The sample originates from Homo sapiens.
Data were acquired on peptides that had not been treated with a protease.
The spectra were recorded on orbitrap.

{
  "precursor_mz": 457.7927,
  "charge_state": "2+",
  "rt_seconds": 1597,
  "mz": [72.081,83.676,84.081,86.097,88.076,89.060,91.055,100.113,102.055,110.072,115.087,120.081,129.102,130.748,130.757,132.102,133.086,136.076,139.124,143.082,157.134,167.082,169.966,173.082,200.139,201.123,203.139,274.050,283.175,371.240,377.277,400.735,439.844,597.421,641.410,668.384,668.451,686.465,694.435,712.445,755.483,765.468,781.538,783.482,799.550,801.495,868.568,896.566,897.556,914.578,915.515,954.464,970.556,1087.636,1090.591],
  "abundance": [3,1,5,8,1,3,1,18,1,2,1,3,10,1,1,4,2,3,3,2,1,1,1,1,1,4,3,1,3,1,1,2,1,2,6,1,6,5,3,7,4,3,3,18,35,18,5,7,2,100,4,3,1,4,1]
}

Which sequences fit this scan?
DIRKKAAI, probable

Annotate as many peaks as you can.
132.10 [y1]; 203.14 [y2]; 686.47 [y6]; 799.55 [y7]; 641.41 [b5]; 712.45 [b6]; 783.48 [b7]; 694.44 [b6-H2O]; 765.47 [b7-H2O]; 201.12 [a2]; 755.48 [a7]; 914.58 [precursor]; 84.08 [immonium K-NH3]; 86.10 [immonium L/I]